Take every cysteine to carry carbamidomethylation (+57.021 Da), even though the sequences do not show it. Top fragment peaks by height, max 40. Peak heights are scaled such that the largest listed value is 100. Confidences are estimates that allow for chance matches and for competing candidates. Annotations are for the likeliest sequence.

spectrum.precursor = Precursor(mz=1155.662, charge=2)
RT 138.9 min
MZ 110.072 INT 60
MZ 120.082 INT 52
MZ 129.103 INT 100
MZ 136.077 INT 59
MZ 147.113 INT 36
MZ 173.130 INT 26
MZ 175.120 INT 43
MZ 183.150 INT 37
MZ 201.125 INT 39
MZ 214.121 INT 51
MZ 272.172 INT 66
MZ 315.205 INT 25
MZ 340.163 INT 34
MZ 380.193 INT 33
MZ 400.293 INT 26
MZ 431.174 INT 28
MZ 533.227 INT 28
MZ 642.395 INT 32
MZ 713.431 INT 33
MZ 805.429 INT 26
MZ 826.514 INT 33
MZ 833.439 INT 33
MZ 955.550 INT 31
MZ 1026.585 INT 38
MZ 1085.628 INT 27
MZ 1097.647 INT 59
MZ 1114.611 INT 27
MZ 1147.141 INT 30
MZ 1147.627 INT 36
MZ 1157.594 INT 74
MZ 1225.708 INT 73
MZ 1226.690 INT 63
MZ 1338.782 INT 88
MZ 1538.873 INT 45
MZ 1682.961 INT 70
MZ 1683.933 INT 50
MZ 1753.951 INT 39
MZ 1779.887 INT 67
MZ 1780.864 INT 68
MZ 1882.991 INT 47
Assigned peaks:
- y1+ +R, 175.120
- y2+ +P, 272.172
- y6+, 642.395
- y7+ +A, 713.431
- y8+ +L, 826.514
- y9+ +E, 955.550
- y10+ +A, 1026.585
- y11+ +A, 1097.647
- y12+ +Q, 1225.708
- y13+ +I, 1338.782
- y15+ +SI, 1538.873
- y17+ +GS, 1682.961
- y18+ +A, 1753.951
- y19+ +E, 1882.991
- b3+ +KVS, 315.205
- b11+, 1085.628
- precursor-NH3++, 1147.141
- internal SI-CO, 173.130
- internal SI, 201.125
Sequence: KVSIEAGSSIIQAAELAGVTIPR 99%
Mods: none
Molecular formula: C101H176N28O33
Theoretical neutral mass: 2309.2955 Da
Explained intensity: 46%
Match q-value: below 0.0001
From protein: NADH-ubiquinone oxidoreductase 78 kDa subunit, mitochondrial (CAALFM_CR10140WA, A0A1D8PU51)
Residues: 34-56
Residues whose order the peaks leave open: K1-S3, G7-S8, S9-I10, G18-I21

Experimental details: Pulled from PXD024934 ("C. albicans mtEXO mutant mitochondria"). Source species: Candida albicans. Recorded for this sample: material: isolated mitochondria; extract: FASP trypsin digest. Cleavage enzyme: trypsin. The measurements used LTQ Orbitrap Elite as the mass spectrometer and HCD for fragmentation.